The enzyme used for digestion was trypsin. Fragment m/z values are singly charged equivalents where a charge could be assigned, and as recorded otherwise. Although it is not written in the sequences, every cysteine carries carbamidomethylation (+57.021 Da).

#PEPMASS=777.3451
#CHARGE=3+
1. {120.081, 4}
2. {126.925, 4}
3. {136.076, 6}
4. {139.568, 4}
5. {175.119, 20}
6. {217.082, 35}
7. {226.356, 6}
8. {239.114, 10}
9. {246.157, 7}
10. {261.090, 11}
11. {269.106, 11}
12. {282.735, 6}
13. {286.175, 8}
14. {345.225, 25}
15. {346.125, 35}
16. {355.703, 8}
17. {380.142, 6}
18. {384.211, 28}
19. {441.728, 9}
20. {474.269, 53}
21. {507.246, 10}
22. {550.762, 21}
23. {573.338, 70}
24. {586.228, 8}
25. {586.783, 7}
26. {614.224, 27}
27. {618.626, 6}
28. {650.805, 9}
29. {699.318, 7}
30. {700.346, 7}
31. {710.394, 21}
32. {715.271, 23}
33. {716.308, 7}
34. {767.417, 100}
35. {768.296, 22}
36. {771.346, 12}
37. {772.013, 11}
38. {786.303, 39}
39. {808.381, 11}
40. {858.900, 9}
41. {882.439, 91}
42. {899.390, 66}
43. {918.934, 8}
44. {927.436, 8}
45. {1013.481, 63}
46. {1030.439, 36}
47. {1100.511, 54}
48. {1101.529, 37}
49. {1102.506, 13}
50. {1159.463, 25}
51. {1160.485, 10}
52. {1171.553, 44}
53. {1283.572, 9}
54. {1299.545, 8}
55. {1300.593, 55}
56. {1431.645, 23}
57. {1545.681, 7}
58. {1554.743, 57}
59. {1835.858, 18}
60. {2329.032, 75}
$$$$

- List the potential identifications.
  1) TDEMHTALMEASMDGHVEVAR - near certain

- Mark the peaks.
  m/z 175.119: y1
m/z 246.157: y2
m/z 345.225: y3
m/z 474.269: y4
m/z 573.338: y5
m/z 710.394: y6
m/z 355.703: y6^2
m/z 767.417: y7
m/z 384.211: y7^2
m/z 882.439: y8
m/z 441.728: y8^2
m/z 1013.481: y9
m/z 507.246: y9^2
m/z 1100.511: y10
m/z 550.762: y10^2
m/z 1171.553: y11
m/z 1300.593: y12
m/z 650.805: y12^2
m/z 1431.645: y13
m/z 808.381: y15^2
m/z 858.900: y16^2
m/z 927.436: y17^2
m/z 217.082: b2
m/z 346.125: b3
m/z 614.224: b5
m/z 715.271: b6
m/z 786.303: b7
m/z 899.390: b8
m/z 1030.439: b9
m/z 1159.463: b10
m/z 1283.572: y12-NH3
m/z 1835.858: y17-H2O
m/z 918.934: y17-NH3^2
m/z 768.296: b7-H2O
m/z 1299.545: b12-H2O
m/z 586.228: a5
m/z 771.346: precursor-H2O^3
m/z 239.114: internal HT
m/z 261.090: internal EM
m/z 269.106: internal MH
m/z 286.175: internal TAL

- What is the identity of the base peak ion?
  It is y7 at m/z 767.417: the last 7 residues (GHVEVAR), charge 1+.